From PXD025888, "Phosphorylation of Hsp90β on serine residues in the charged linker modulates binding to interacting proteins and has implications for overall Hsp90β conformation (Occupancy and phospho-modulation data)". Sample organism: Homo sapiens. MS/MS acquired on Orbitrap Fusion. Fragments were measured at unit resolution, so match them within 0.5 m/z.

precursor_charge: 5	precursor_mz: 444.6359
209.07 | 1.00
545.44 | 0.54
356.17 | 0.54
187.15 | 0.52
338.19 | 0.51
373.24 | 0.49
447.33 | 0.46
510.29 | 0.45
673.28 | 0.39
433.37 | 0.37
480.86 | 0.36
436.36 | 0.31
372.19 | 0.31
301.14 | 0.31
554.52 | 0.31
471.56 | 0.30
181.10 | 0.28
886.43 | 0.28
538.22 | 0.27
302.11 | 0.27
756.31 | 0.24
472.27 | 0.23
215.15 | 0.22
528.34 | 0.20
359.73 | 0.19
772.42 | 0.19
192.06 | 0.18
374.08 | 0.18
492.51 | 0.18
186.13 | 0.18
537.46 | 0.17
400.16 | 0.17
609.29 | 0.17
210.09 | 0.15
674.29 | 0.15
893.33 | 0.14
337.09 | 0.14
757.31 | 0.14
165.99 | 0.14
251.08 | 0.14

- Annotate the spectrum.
  373.24 is y3+ +AFK(+8), 187.15 is y3++, 510.29 is y4+ +H, 673.28 is y5+ +Y, 337.09 is y5++, 772.42 is y6+ +V, 886.43 is y7+ +N, 356.17 is b3+ +FAH, 756.31 is b7+, 893.33 is b8+ +H, 447.33 is b8++, 554.52 is b10++ +LT, 674.29 is y5+ isotope, 757.31 is b7+ isotope

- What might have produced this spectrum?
  FAHIDGDHLTLLNVYHAFK(+8), 99%